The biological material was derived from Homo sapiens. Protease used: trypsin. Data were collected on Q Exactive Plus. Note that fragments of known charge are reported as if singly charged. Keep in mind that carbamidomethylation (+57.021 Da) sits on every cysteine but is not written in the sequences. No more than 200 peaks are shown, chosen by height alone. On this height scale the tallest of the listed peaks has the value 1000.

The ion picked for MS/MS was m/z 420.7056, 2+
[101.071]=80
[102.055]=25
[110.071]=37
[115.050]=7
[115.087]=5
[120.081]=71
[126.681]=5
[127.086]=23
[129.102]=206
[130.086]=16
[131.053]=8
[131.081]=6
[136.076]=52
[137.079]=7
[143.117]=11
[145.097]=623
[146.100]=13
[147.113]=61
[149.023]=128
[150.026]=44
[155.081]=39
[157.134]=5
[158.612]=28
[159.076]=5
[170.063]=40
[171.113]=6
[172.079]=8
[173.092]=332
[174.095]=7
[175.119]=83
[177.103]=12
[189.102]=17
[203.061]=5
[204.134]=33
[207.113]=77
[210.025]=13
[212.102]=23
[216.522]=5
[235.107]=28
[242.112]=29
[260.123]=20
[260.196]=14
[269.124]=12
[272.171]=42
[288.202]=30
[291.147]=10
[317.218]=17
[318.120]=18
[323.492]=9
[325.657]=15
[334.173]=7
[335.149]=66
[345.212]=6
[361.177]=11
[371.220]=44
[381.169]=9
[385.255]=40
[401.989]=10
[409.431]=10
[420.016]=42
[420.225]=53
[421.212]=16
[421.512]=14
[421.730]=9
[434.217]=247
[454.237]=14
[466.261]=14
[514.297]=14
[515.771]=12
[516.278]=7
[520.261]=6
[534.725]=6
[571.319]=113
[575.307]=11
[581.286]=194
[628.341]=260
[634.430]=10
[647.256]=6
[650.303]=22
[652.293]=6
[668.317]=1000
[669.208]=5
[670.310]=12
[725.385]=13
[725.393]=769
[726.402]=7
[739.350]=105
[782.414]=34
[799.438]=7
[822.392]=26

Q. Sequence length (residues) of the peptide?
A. The peptide is 7 residues long.

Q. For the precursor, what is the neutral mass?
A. The expression (m/z − 1.00728) × 2 evaluates to 839.397 Da.

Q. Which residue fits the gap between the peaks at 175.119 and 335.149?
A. Delta = 160.030; match: cysteine (C) with carbamidomethylation (residue mass 160.031).

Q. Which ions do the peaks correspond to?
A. y1 +R = 175.12; y2 +C = 335.15; y3 +V = 434.22; y4 +F = 581.29; y4++ = 291.15; y5 +S = 668.32; y6 +A = 739.35; b2 +TA = 173.09; b3 +S = 260.12; y2-NH3 = 318.12; y5-H2O = 650.30; y5-H2O++ = 325.66; y6-H2O++ = 361.18; b2-H2O = 155.08; b3-H2O = 242.11; a2 = 145.10; int(AS-CO) = 131.08; int(AS) = 159.08; int(SF-CO) = 207.11; int(SF) = 235.11; int(SFV) = 334.17; imm(F) = 120.08; a2 13C = 146.10; b2 13C = 174.10

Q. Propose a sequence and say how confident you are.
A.
1. TASFVCR	99%

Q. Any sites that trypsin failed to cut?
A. No site was missed.

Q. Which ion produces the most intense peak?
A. The ion at m/z 668.317 is y5, corresponding to the last 5 residues (SFVCR), charge 1+.